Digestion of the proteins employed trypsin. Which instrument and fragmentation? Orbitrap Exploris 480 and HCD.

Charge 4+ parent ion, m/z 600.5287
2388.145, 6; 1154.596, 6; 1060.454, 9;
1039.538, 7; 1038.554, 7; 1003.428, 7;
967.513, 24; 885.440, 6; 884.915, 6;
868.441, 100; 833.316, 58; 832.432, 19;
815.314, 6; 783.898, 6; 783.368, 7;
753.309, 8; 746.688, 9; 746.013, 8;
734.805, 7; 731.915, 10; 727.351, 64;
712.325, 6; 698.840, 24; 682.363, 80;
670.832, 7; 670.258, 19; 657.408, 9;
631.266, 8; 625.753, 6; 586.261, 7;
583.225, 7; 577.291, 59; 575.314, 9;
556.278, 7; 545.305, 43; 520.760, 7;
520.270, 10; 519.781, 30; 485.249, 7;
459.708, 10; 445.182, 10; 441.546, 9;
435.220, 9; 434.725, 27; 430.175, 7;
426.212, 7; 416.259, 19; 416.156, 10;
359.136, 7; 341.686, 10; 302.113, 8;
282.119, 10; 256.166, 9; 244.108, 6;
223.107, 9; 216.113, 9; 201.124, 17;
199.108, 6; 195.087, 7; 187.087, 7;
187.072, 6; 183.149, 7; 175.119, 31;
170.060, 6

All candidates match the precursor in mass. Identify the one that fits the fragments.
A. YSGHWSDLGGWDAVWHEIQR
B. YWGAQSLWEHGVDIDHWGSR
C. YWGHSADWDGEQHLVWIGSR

A, that is, YSGHWSDLGGWDAVWHEIQR.

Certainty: 99%
Fragment ions: y1 = 175.12, y3 = 416.26, y4 = 545.31, y5 = 682.36, y5(2+) = 341.69, y6 = 868.44, y6(2+) = 434.73, y7 = 967.51, y8 = 1038.55, y8(2+) = 519.78, y9(2+) = 577.29, y11(2+) = 698.84, y12(2+) = 727.35, y13(2+) = 783.90, y15(2+) = 884.92, y19(3+) = 746.01, b4 = 445.18, b5 = 631.27, b7 = 833.32, b9 = 1003.43, b10 = 1060.45, y6-17(2+) = 426.21, b7-18 = 815.31, a2 = 223.11, internal-DA = 187.07, internal-GH = 195.09, internal-GW-28 = 216.11, internal-GW = 244.11, internal-SGH = 282.12, internal-WD = 302.11, internal-GWD = 359.14, internal-GGWD = 416.16, internal-GWDA = 430.18